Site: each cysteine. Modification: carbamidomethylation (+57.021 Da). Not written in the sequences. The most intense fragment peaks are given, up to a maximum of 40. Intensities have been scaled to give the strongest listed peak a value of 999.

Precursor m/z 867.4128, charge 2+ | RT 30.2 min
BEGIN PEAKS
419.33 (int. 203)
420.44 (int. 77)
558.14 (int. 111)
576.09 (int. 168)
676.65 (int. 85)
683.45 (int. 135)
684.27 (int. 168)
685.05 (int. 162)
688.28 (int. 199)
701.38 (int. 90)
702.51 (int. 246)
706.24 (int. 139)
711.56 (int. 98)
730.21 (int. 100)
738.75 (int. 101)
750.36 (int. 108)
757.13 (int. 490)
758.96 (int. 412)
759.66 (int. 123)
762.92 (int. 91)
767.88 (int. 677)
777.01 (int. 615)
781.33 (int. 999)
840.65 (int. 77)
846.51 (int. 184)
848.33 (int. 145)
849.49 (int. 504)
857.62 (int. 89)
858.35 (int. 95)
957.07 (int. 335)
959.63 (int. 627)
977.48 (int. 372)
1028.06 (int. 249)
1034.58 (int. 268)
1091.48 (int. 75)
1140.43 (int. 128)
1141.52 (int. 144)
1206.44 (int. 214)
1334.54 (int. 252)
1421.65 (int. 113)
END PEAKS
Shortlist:
#1 TAPHLSVASIGGDQSMY (99%)
Modifications: none | Chemical formula: C74H116N20O26S | Intensity explained: 47% | Backbone bonds with an ion: 9 of 16 | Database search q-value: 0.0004 | Measured neutral mass: 1732.811 Da | Residues the ladder does not order: T1-A2, P3-V7, S9-I10, M16-Y17
Ion assignments: 688.28 is b7-H2O, 706.24 is b7, 757.13 is y7, 777.01 is b16²⁺ or b8, 781.33 is y15²⁺, 858.35 is precursor-H2O²⁺, 957.07 is y9, 977.48 is b10, 1028.06 is y10, 1034.58 is b11, 1091.48 is b12, 1206.44 is b13, 1334.54 is b14, 1421.65 is b15

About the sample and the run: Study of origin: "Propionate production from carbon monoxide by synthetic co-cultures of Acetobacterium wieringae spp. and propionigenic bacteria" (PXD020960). The study's record names Acetobacterium wieringae and Anaerotignum neopropionicum DSM 3847. The study asks how a synthetic co-culture of the carboxydotrophic acetogen Acetobacterium wieringae strain JM and the propionigenic Anaerotignum neopropionicum converts carbon monoxide into propionate. Co-cultures grown on CO with acetate were sampled for proteomics at the acetogenic phase (day 4) and at later propionigenic phases (days 11 and 15); gel lanes were cut into slices and measured separately. Conditions of this sample: strain: Acetobacterium wieringae strain JM + Anaerotignum neopropionicum DSM 3847; material: cell pellet; treatment: carbon monoxide with 20 mM acetate; medium: basal medium with 1 mM formate, 0.1 g/L yeast extract, 20 mM acetate, CO/N2/CO2 (50:30:20) headspace; time: day 4; extract: SDS lysate, in-gel trypsin digest; fraction: gel slice 2. Proteolysis was carried out with trypsin. Spectra were acquired by CID fragmentation; the instrument was LTQ Orbitrap. Fragments were measured at unit resolution, so match them within 0.5 m/z.